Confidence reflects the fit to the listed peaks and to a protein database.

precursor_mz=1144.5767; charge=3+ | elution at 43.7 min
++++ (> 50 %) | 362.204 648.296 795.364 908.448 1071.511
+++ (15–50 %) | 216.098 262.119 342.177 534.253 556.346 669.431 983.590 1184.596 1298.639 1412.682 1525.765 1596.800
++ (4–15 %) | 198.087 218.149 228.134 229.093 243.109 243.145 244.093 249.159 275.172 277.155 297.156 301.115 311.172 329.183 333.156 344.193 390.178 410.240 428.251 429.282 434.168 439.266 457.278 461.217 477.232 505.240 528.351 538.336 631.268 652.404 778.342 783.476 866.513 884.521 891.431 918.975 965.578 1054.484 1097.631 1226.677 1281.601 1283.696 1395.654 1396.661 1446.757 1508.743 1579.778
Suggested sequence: KNTLVINTVNEGYGANFAINNLYLFNGDSGAK
Estimated confidence: 99%
Precursor mass error: -2.2 ppm; Share of listed intensity explained: 96%; Source protein: PKD domain containing protein (Fjoh_1410, A5FK25); Location: 389-420
Peak identities:
198.087  internal NT-H2O
216.098  internal NT
218.149  y2
228.134  internal IN
229.093  internal NN
243.109  internal GAN
243.145  b2
244.093  internal NE
249.159  internal LY-CO
262.119  internal NF
275.172  y3
277.155  internal LY
301.115  internal NEG
311.172  internal NTL-H2O
329.183  internal NTL
333.156  internal ANF
342.177  internal INN
344.193  b3
362.204  y4
390.178  internal GANF
428.251  internal NTLV
429.282  a4
434.168  internal FNGD
439.266  b4-H2O
457.278  b4
477.232  y5
505.240  internal NNLY
528.351  a5
534.253  y6
538.336  b5-H2O
556.346  b5
631.268  y7-NH3
648.296  y7
652.404  b6-NH3
669.431  b6
778.342  y8-NH3
783.476  b7
795.364  y8
866.513  b8-H2O
884.521  b8
908.448  y9
965.578  b9-H2O
983.590  b9
1054.484  y10-NH3
1071.511  y10
1097.631  b10
1184.596  y11
1226.677  b11
1281.601  y12-NH3
1283.696  b12
1298.639  y12
1395.654  y13-NH3
1396.661  y13-NH3 13C
1412.682  y13
1446.757  b13
1508.743  y14-NH3
1525.765  y14
1579.778  y15-NH3
1596.800  y15

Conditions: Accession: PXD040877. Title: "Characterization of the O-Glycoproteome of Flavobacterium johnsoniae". Species sampled: Flavobacterium johnsoniae UW101. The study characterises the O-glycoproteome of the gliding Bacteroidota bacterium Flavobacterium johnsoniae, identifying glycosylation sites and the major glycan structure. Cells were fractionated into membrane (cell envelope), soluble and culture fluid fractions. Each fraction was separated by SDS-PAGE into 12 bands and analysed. Sample details: strain: UW101; extract: SDS-PAGE gel bands, trypsin digest. Proteolysis was carried out with trypsin. These spectra were measured on Orbitrap Fusion Lumos.